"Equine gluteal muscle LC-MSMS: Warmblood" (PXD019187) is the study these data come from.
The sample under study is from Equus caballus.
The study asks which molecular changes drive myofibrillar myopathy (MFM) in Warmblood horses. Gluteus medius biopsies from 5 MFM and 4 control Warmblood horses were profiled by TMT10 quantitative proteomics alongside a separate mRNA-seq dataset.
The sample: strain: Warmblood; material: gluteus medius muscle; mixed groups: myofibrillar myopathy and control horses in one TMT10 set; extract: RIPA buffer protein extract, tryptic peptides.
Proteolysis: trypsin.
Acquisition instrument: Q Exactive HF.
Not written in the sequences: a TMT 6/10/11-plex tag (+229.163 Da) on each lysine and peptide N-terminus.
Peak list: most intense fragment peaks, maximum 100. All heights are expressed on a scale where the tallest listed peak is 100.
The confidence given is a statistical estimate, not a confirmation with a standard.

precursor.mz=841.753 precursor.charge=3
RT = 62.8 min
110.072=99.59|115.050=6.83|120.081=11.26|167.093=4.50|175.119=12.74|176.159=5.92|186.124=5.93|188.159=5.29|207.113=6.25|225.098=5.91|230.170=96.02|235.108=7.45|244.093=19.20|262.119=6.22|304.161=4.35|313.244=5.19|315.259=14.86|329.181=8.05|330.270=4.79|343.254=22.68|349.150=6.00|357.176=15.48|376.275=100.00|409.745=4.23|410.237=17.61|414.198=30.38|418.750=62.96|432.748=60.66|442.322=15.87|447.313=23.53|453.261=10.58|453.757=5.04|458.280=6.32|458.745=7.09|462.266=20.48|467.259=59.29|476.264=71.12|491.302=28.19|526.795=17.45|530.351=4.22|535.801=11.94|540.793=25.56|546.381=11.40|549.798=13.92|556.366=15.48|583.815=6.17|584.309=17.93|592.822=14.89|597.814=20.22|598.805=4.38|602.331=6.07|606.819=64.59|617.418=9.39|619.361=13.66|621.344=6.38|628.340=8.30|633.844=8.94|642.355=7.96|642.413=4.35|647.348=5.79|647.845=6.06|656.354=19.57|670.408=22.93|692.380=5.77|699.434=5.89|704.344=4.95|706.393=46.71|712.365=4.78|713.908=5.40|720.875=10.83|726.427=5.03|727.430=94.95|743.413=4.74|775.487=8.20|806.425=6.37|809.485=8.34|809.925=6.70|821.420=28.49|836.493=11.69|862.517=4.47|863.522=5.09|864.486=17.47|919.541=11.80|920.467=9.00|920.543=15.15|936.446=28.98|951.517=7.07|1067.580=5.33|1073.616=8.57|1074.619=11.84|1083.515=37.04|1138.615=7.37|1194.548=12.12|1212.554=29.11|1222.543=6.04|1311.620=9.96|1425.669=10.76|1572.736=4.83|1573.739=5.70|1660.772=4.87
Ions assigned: 376.275 (y1), 491.302 (y2), 619.361 (y3), 706.393 (y4), 821.420 (y5), 936.446 (y6), 1083.515 (y7), 1212.554 (y8), 1311.620 (y9), 1425.669 (y10), 1572.736 (y11), 343.254 (b1), 442.322 (b2), 556.366 (b3), 670.408 (b4), 727.430 (b5), 864.486 (b6), 432.748 (b6++), 951.517 (b7), 476.264 (b7++), 549.798 (b8++), 606.819 (b9++), 656.354 (b10++), 720.875 (b11++), 602.331 (y3-NH3), 1194.548 (y8-H2O), 467.259 (b7-H2O++), 540.793 (b8-H2O++), 597.814 (b9-H2O++), 647.348 (b10-H2O++), 647.845 (b10-NH3++), 712.365 (b11-NH3++), 315.259 (a1), 642.413 (a4), 699.434 (a5), 836.493 (a6), 207.113 (internal SF-CO), 225.098 (internal HS), 235.108 (internal SF), 244.093 (internal QD), 262.119 (internal FN), 349.150 (internal SFN), 110.072 (immonium H), 120.081 (immonium F), 230.170 (tag ion), 1573.739 (y11 isotope)
Sequence: IVNNGHSFNVEFDDSQDK
Confidence: almost certain
Molecular formula: C104[13C]8H169N27[15N]2O37 | Calculated monoisotopic mass: 2522.2443 Da | Share of listed intensity explained: 69% | Bonds covered: 17 of 17 | Protein match: Carbonic anhydrase (CA2, F6YS25) | Protein positions: 148-165 | Observed mass: 2522.237 Da